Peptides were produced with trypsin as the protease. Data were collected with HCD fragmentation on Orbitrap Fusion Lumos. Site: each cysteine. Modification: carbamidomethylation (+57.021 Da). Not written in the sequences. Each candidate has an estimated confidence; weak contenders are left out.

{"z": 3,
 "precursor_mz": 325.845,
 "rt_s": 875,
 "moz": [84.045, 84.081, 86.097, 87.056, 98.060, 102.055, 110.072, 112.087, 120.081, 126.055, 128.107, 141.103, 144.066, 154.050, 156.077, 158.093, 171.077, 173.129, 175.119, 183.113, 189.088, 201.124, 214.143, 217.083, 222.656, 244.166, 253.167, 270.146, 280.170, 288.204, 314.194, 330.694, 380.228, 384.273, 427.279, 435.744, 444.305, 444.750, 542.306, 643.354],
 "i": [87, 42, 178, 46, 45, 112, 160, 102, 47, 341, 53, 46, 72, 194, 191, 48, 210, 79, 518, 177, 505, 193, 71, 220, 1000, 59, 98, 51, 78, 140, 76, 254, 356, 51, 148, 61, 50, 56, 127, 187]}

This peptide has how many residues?
It has 8 residues.

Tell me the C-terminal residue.
Arginine (R).

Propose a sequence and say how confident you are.
  SEVTDLRR (high, 99%)

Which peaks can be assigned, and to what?
y(1)+: 175.12
y(3)+: 444.31
y(3)++: 222.66
y(4)++: 280.17
y(5)++: 330.69
y(6)++: 380.23
y(7)++: 444.75
b(2)+: 217.08
y(1)-NH3+: 158.09
y(2)-NH3+: 314.19
y(3)-NH3+: 427.28
y(3)-NH3++: 214.14
y(4)-NH3+: 542.31
y(5)-NH3+: 643.35
y(7)-H2O++: 435.74
a(2)+: 189.09
internal VT-CO: 173.13
internal VT-H2O: 183.11
internal VT: 201.12
Imm-E-H2O: 84.05
Imm-L/I: 86.10
Imm-E: 102.06
Imm-R-NH3: 112.09

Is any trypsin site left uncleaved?
The enzyme failed to cut after R7, giving a count of 1.

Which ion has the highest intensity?
The m/z 222.656 peak is y(3)++, meaning the last 3 residues (LRR), charge 2+.

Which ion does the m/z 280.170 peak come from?
The peak at m/z 280.170 belongs to y(4)++, i.e. the last 4 residues (DLRR), charge 2+.